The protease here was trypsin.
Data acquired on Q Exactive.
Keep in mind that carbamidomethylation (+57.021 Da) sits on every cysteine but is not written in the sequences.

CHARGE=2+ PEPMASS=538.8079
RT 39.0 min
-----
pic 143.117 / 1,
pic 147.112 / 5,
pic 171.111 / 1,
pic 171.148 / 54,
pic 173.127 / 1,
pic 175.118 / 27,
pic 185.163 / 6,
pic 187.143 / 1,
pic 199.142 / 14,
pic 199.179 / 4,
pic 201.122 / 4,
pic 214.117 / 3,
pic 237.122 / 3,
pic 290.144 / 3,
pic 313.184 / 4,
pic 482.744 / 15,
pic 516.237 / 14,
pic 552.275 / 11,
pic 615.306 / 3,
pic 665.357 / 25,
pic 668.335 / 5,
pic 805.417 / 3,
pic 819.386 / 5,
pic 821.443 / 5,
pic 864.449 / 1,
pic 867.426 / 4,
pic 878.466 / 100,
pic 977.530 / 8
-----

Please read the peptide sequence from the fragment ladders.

The uncharged mass of the precursor at m/z 538.8079 (2+) is 1075.601 Da.

y series, read from the C-terminus, starting from water plus a proton (19.018):
y1 175.118: +156.100 = R
y2 290.144: +115.026 = D
y4 552.275: +262.131 = possibly V + Y (order not shown)
y5 665.357: +113.082 = L/I
y ion 821.443: +156.086 = possibly R, or G + V (order not shown)
y ion 878.466: +57.023 = G
y ion 977.530: +99.064 = V
The gap from the last y ion to the whole peptide (MH+) is 99.08, which corresponds to V

The b series is read from the N-terminus and starts from a proton (1.007):
b2 199.142: +198.135 = possibly V + V
b ion 313.184: +114.042 = possibly N, or G + G

The complement of y 821.443 lies 57.01 from b 313.184: G
The complement of y 665.357 lies 99.07 from b 313.184: V

Result: VVGGVL<gap 262.131>DR, incomplete where a mass is shown. Any L could be I.

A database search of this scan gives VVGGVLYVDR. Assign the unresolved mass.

262.131 = YV (calculated 262.132)
The peptide's calculated mass is 1075.603 Da.

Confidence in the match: firm
Fragment ions: y8 = 878.466 | a2 = 171.148 | y1 = 175.118 | y5 = 665.357 | b2 = 199.142 | y4 = 552.275 | y9 = 977.530 | y7 = 821.443 | b4 = 313.184 | internal-VGG = 214.117 | y2 = 290.144